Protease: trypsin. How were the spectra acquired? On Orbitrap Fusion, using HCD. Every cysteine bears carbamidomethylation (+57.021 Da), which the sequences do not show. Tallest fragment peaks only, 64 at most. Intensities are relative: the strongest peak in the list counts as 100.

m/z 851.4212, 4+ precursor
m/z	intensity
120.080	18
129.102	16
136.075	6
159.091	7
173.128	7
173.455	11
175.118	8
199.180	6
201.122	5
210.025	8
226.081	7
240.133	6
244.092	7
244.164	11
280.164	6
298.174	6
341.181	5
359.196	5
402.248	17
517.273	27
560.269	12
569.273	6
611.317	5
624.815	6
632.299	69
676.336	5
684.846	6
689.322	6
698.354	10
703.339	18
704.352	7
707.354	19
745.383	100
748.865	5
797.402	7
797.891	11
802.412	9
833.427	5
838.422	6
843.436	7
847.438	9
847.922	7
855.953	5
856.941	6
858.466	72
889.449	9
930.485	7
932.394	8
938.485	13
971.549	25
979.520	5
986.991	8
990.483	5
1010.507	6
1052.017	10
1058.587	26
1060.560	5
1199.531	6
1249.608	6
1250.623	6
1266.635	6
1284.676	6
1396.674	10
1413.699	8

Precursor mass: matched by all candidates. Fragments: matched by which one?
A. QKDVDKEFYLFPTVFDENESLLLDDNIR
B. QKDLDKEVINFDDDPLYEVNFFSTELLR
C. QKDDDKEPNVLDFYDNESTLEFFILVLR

It is A, QKDVDKEFYLFPTVFDENESLLLDDNIR. Looking at matched b and y ions, we get 14 for A, 1 for B and 1 for C.

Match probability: 99%
Assignments: 120.080 b2-H2O(2+), 136.075 Y immonium, 173.128 int(TV-CO), 175.118 y1, 201.122 int(TV), 226.081 int(EN-H2O), 240.133 b2-NH3, 244.092 int(EN), 280.164 int(PTV-H2O), 298.174 int(PTV), 402.248 y3, 517.273 y4, 560.269 int(PTVFD), 624.815 b10-H2O(2+), 632.299 y5, 698.354 b11-H2O(2+), 707.354 b11(2+), 745.383 y6, 797.402 b13-H2O(2+), 797.891 b13-NH3(2+), 847.438 b14-NH3(2+), 855.953 b14(2+), 858.466 y7, 971.549 y8, 986.991 b16(2+), 990.483 b8, 1058.587 y9, 1249.608 b10-NH3, 1266.635 b10, 1396.674 b11-NH3, 1413.699 b11